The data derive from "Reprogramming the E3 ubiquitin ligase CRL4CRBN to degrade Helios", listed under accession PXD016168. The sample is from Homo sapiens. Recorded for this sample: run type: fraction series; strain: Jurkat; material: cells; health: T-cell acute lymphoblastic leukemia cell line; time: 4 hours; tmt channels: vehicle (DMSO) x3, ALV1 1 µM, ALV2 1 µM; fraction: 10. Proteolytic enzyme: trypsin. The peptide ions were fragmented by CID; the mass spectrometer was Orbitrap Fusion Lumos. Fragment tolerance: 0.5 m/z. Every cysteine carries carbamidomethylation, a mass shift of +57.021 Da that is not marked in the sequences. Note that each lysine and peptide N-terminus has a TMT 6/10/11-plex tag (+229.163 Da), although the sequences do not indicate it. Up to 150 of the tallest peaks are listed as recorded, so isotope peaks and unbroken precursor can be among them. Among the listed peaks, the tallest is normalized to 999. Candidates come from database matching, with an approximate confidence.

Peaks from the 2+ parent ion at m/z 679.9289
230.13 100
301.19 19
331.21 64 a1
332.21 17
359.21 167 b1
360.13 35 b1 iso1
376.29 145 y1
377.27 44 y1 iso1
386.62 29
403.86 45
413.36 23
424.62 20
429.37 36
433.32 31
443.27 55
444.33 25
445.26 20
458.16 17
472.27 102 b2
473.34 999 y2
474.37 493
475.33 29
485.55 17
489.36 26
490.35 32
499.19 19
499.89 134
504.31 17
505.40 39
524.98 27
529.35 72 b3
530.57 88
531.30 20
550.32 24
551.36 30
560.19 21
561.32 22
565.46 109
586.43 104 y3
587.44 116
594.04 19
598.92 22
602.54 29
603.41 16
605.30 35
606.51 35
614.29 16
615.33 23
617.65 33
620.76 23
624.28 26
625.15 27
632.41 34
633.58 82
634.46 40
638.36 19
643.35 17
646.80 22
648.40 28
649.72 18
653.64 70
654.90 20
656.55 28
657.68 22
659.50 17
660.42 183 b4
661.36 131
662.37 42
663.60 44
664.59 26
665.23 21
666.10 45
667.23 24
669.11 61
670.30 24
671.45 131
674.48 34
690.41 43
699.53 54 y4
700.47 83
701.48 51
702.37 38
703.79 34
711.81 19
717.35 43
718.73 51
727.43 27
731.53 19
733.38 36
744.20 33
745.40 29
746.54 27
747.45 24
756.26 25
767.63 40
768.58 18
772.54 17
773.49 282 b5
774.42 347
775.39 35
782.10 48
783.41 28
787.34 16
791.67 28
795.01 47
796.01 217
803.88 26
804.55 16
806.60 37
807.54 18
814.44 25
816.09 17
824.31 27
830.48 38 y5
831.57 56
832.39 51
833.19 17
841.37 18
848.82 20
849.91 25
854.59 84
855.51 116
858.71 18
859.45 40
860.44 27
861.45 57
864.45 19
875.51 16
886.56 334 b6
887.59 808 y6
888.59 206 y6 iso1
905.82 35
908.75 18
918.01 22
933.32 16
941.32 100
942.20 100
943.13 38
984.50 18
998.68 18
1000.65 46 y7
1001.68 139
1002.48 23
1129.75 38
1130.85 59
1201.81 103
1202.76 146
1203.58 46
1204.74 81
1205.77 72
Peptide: ELGMLIPK
Chance of being right: 0.99
Mods: only the fixed ones
Precursor mass error: +1.7 ppm
Explained intensity: 37%
Bond coverage: 7 of 7
Taxon: Homo sapiens
Order not shown by the fragments: none